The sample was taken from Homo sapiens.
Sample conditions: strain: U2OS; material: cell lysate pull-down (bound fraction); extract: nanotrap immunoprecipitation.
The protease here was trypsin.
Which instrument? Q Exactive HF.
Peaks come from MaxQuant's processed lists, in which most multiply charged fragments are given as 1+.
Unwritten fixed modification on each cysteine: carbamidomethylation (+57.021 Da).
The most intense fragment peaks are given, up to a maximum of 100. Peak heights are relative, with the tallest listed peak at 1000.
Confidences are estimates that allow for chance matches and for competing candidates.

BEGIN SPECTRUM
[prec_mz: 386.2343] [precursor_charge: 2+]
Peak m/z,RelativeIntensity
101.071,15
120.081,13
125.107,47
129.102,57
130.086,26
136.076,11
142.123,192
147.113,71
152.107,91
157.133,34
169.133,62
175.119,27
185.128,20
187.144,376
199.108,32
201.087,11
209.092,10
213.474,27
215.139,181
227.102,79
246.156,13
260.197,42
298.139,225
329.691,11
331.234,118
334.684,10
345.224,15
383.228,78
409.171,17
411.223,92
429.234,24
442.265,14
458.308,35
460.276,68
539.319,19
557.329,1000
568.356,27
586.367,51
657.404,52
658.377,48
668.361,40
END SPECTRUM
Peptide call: LTPEALK
Posterior probability: 70%
Alternatives: TIPEAIK (prob. 30%)
Measured neutral mass: 770.454 Da
Marked peaks under the best match: y1-18 at 129.102 | y1-17 at 130.086 | y1 at 147.113 | internal-AL-28 at 157.133 | internal-AL at 185.128 | a2 at 187.144 | internal-TP at 199.108 | internal-EA at 201.087 | internal-PE-18 at 209.092 | b2 at 215.139 | internal-PE at 227.102 | y2 at 260.197 | internal-PEA at 298.139 | y6(2+) at 329.691 | y3 at 331.234 | internal-PEAL at 411.223 | y4-18 at 442.265 | y4 at 460.276 | y5-18 at 539.319 | y5 at 557.329 | y6 at 658.377